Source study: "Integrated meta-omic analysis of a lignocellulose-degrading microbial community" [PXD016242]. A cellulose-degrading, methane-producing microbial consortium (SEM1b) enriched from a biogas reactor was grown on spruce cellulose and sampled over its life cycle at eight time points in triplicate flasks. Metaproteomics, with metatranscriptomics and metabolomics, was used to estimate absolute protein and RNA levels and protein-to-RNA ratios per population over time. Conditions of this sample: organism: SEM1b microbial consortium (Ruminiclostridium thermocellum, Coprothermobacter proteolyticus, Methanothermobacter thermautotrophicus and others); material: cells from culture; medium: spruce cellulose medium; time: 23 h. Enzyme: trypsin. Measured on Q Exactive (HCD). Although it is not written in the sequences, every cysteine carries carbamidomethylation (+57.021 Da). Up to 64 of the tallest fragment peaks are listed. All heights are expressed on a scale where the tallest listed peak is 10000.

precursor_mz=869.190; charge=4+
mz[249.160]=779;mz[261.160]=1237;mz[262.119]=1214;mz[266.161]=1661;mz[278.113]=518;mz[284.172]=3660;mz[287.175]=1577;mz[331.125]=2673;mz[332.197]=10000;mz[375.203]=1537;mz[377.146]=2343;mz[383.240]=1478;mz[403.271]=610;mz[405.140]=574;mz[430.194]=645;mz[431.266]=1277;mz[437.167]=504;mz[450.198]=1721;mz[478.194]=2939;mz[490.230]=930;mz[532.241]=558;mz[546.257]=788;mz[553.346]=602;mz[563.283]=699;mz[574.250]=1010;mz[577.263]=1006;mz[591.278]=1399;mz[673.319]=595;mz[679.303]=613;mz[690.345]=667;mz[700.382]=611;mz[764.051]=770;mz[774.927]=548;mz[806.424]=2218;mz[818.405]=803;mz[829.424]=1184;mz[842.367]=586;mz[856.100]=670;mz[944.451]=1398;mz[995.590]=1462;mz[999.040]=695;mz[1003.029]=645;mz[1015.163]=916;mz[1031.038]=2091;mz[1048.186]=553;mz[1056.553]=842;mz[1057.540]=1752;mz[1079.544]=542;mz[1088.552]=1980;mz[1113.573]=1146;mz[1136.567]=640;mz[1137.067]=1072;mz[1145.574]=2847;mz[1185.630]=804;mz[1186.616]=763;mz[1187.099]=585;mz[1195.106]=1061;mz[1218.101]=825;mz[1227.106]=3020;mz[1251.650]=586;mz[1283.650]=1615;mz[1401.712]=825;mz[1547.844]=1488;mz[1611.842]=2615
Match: AFIVTDNFLYNN[Deamidated]GYTKPITDKLDEM[Oxidation]GIVHK [95%]
Chemical formula: C158H241N37O49S
Theoretical neutral mass: 3472.7225 Da
Explained intensity: 81%
Cleavages seen: 17 of 29
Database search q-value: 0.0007
Source protein: Aldehyde-alcohol dehydrogenase (Cthe_0423, A3DCI2)
Species: Acetivibrio thermocellus
Neutral mass: 3472.731 Da
Assignments: 261.160 [internal FI], 262.119 [internal NF], 266.161 [y2-18], 278.113 [internal YN], 284.172 [y2], 331.125 [internal TDN], 332.197 [b3], 375.203 [internal NFL], 377.146 [internal DNF], 383.240 [y3], 403.271 [a4], 430.194 [internal VTDN], 431.266 [b4], 437.167 [internal N[Deamidated]GYT], 478.194 [internal TDNF], 490.230 [internal DNFL], 553.346 [y5], 700.382 [y6], 764.051 [y20^3], 806.424 [y14^2], 818.405 [y21^3], 829.424 [y7], 856.100 [y22^3], 944.451 [y8], 999.040 [y18-64^2], 1015.163 [y26^3], 1031.038 [y18^2], 1048.186 [y27^3], 1056.553 [y19-64^2], 1057.540 [y9], 1079.544 [y19-18^2], 1088.552 [y19^2], 1113.573 [y20-64^2], 1136.567 [y20-18^2], 1137.067 [y20-17^2], 1145.574 [y20^2], 1185.630 [y10], 1195.106 [y21-64^2], 1218.101 [y21-18^2], 1227.106 [y21^2], 1251.650 [y22-64^2], 1283.650 [y22^2], 1401.712 [y12], 1547.844 [y14-64], 1611.842 [y14]